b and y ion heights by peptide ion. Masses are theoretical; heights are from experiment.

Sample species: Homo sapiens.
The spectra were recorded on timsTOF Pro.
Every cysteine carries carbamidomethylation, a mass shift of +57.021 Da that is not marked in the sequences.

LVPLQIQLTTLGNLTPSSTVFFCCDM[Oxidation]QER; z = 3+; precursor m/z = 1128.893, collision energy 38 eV
- (432.220) 8853 "y3"
- (581.210) 10000 "y8(2+)"
- (654.744) 4275 "y9(2+)"
- (664.439) 7178 "b6"
- (694.282) 4656 "y5"
- (792.498) 7402 "b7"
- (854.313) 8550 "y6"
- (890.360) 6641 "y14(2+)"
- (940.884) 6562 "y15(2+)"
- (1006.630) 2595 "b9"
- (1014.344) 3894 "y7"
- (1082.958) 6260 "y18(2+)"
- (1107.677) 5571 "b10"
- (1139.500) 5190 "y19(2+)"
- (1161.412) 3740 "y8"
- (1220.761) 4199 "b11"
- (1240.548) 5420 "y21(2+)"
- (1277.783) 3740 "b12"
- (1308.481) 3206 "y9"
- (1504.910) 687 "b14"
- (1605.957) 2367 "b15"

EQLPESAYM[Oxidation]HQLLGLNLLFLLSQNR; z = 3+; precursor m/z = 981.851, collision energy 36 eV
- (258.108) 3689 "b2"
- (289.162) 6147 "y2"
- (371.193) 4600 "b3"
- (417.220) 481 "y3"
- (504.252) 10000 "y4"
- (617.337) 7324 "y5"
- (684.320) 5562 "b6"
- (722.332) 3743 "b12(2+)"
- (730.421) 4919 "y6"
- (755.357) 535 "b7"
- (778.874) 3477 "b13(2+)"
- (863.927) 4170 "b15(2+)"
- (877.489) 6846 "y7"
- (920.949) 8130 "b16(2+)"
- (977.491) 5991 "b17(2+)"
- (990.573) 3850 "y8"
- (1034.033) 1123 "b18(2+)"
- (1103.657) 2996 "y9"
- (1107.567) 4812 "b19(2+)"
- (1164.109) 5830 "b20(2+)"
- (1217.700) 535 "y10"
- (1220.651) 4758 "b21(2+)"
- (1287.181) 1604 "y22(2+)"
- (1343.723) 2032 "y23(2+)"

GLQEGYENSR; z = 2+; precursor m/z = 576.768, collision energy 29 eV
- (376.194) 7954 "y3"
- (428.214) 4338 "b4"
- (505.237) 4397 "y4"
- (668.300) 4338 "y5"
- (725.321) 10000 "y6"
- (854.364) 3796 "y7"
- (982.422) 4819 "y8"

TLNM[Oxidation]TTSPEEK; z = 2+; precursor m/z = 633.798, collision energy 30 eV
- (276.155) 5186 "y2"
- (329.182) 6665 "b3"
- (405.198) 7109 "y3"
- (476.217) 7480 "b4"
- (502.251) 7261 "y4"
- (589.283) 4592 "y5"
- (690.330) 4963 "y6"
- (791.378) 10000 "y7"
- (938.414) 3926 "y8"
- (1052.456) 4075 "y9"

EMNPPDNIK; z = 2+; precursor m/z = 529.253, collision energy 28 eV
- (260.197) 2822 "y2"
- (374.240) 3394 "y3"
- (375.133) 2133 "b3"
- (489.267) 1354 "y4"
- (586.320) 10000 "y5"
- (683.372) 2568 "y6"
- (684.266) 1399 "b6"
- (797.415) 3831 "y7"
- (911.393) 413 "b8"
- (928.456) 1331 "y8"

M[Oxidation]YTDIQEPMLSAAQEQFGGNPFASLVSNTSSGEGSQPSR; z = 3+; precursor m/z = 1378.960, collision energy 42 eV
- (359.204) 10000 "y3"
- (487.262) 5664 "y4"
- (527.181) 5488 "b4"
- (631.316) 8584 "y6"
- (753.363) 8848 "y15(2+)"
- (760.358) 4514 "y7"
- (897.366) 7788 "b7"
- (954.458) 9648 "y19(2+)"
- (991.444) 7524 "y10"
- (1068.501) 7524 "y22(2+)"
- (1092.492) 4514 "y11"
- (1125.459) 2035 "b9"
- (1142.035) 7080 "y23(2+)"
- (1405.652) 6108 "y28(2+)"
- (1467.649) 3716 "b13"

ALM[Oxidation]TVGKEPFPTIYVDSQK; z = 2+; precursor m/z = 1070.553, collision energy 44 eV
- (433.212) 7637 "b4"
- (532.280) 7310 "b5"
- (576.299) 6128 "y5"
- (717.396) 6450 "b7"
- (739.362) 8066 "y6"
- (846.439) 6450 "b8"
- (1050.547) 9248 "y9"
- (1294.668) 10000 "y11"
- (1423.710) 5698 "y12"